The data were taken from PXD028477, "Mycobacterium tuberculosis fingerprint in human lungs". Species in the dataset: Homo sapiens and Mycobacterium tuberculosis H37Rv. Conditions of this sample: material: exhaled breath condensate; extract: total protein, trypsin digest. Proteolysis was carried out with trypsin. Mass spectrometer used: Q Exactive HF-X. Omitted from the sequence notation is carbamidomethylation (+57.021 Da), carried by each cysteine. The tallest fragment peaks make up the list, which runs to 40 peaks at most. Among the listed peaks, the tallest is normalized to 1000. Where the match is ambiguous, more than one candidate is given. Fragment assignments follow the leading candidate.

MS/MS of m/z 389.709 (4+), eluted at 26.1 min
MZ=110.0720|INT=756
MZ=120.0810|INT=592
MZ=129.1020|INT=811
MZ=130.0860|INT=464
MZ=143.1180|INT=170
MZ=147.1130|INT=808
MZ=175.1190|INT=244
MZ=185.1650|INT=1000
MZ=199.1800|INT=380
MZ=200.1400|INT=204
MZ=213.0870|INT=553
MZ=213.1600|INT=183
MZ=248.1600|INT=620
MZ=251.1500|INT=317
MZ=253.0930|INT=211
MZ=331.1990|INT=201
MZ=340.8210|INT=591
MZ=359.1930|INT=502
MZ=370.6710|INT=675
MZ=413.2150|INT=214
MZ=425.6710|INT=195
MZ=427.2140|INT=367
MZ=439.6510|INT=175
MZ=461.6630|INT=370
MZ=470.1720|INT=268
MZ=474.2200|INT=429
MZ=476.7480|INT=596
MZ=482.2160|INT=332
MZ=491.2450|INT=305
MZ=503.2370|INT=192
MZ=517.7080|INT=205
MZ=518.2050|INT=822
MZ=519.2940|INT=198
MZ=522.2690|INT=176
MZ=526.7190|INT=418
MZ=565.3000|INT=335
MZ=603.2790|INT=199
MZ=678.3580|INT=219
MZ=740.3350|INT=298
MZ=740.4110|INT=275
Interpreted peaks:
185.1650,a2+
129.1020,y1-H2O+
147.1130,y1+
110.0720,H immonium
248.1600,y2+
476.7480,b8++
120.0810,F immonium
213.0870,internal-PD
359.1930,y3-H2O+
130.0860,y1-NH3+
474.2200,y4-NH3+
251.1500,internal-LH
491.2450,y4+
740.4110,b6+
253.0930,internal-HD
213.1600,b2+
Sequences that fit:
1. VLHDKFPDLNETK (99%)
Theoretical neutral mass: 1554.8042 Da; Explained intensity: 53%; Cleavages seen: 6 of 12; Protein's organism: Mycobacterium tuberculosis; Observed mass: 1554.807 Da; Order taken from the database: V1-L2, H3-F6, P7-D8, N10-E11